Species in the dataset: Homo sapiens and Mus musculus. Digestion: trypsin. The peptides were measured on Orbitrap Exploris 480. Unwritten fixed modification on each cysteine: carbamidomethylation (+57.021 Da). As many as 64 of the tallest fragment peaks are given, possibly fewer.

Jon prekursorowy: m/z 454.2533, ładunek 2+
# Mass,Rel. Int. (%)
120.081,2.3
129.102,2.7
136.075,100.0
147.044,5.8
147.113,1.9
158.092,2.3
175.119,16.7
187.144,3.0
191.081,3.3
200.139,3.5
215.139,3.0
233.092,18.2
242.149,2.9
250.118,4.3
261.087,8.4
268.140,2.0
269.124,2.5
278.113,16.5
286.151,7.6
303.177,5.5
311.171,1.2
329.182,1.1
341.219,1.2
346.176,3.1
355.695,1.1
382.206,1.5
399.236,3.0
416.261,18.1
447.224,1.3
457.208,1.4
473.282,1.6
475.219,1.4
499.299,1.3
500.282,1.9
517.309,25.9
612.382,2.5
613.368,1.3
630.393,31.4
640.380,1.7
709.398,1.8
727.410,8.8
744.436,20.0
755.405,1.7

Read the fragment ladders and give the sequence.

The precursor ion (m/z 454.2533, charge 2+) has a neutral mass of 906.492 Da.

y series, read from the C-terminus, beginning at water plus a proton (19.018):
y1 175.119: +156.101 = R
y2 303.177: +128.058 = Q
y3 416.261: +113.084 = L/I
y4 517.309: +101.048 = T
y5 630.393: +113.084 = L/I
y6 744.436: +114.043 = N
What remains between the final y ion and the whole peptide (MH+)? 163.06 = Y

The matched peptide is YNLTLQR, calculated mass 906.492 Da. Telling L from I takes more than these masses.

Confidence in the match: confident
Ion assignments: {"imm(Y)": 136.075, "y1-NH3": 158.092, "y1": 175.119, "int(LT-CO)": 187.144, "int(LT)": 215.139, "int(LQ)": 242.149, "a2": 250.118, "b2-NH3": 261.087, "b2": 278.113, "y2-NH3": 286.151, "y2": 303.177, "int(NLT-H2O)": 311.171, "int(NLT)": 329.182, "y3-NH3": 399.236, "y3": 416.261, "b4-NH3": 475.219, "y4-H2O": 499.299, "y4-NH3": 500.282, "y4": 517.309, "y5-H2O": 612.382, "y5-NH3": 613.368, "y5": 630.393, "y6-NH3": 727.410, "y6": 744.436}